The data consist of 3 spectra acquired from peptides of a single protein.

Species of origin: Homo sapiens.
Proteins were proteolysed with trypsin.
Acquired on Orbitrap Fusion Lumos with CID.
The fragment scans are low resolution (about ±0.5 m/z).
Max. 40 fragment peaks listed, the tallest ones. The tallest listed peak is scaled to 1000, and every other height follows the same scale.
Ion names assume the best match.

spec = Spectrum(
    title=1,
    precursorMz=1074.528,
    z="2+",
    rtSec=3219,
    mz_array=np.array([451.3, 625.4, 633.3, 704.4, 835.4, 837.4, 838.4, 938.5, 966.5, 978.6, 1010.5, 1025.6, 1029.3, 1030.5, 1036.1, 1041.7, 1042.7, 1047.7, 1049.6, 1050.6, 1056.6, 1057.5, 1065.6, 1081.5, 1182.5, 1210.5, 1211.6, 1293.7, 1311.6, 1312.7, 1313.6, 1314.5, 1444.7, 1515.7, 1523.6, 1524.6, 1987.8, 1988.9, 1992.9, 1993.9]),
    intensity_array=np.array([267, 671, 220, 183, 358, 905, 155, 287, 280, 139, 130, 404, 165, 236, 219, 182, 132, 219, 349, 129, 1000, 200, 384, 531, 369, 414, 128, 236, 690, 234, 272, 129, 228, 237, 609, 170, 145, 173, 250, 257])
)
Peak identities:
ion	m/z
y1	451.3
y3	625.4
b3	633.3
b4	704.4
b5	835.4
y5	837.4
y5 isotope	838.4
y6	938.5
b6	966.5
p-H2O++	1065.6
b7	1081.5
y8	1182.5
b8	1210.5
b8 isotope	1211.6
b9	1311.6
b9 isotope	1312.7
y9	1313.6
y9 isotope	1314.5
y10	1444.7
y11	1515.7
b11	1523.6
b11 isotope	1524.6
Suggested sequence: (+304.21)-AQEAMMDETPDSSK(+304.21) (99%)

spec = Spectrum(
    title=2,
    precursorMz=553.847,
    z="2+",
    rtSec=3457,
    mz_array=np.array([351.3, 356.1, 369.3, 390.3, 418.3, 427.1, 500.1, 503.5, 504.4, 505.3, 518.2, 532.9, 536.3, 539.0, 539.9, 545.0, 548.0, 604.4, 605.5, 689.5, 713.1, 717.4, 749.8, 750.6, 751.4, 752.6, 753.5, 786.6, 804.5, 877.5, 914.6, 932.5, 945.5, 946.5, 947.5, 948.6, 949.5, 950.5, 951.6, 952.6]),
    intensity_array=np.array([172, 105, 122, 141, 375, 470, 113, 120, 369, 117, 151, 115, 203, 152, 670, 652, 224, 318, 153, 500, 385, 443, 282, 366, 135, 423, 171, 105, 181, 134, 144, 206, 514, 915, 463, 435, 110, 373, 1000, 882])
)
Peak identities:
ion	m/z
a1	390.3
b1	418.3
p-H2O++	545.0
b3	604.4
b3 isotope	605.5
y6	689.5
b4	717.4
b5-H2O	786.6
b5	804.5
b6-H2O	914.6
b6	932.5
Suggested sequence: (+304.21)-LSVLSQR (99%)

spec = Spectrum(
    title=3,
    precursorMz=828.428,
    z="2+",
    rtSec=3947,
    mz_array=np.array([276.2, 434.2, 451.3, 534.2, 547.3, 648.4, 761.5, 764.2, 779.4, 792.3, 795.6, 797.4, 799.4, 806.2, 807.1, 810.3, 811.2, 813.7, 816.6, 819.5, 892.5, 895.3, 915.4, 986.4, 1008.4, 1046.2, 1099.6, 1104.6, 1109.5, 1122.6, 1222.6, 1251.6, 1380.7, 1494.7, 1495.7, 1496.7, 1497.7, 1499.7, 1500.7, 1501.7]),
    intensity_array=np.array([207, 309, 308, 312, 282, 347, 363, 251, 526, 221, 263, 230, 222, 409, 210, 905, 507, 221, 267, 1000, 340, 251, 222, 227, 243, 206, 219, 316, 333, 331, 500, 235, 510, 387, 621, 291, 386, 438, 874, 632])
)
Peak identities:
ion	m/z
y2	276.2
b1	434.2
y4	534.2
b2	547.3
b3	648.4
b4	761.5
y6	764.2
p-H2O++	819.5
b5	892.5
y7	895.3
y8	1008.4
b7-H2O	1104.6
y9	1109.5
b7	1122.6
y10	1222.6
b8	1251.6
b9	1380.7
Suggested sequence: (+304.21)-ELTLMTEEETR (99%)

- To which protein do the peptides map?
  Lysine-specific demethylase 5A (KDM5A, P29375).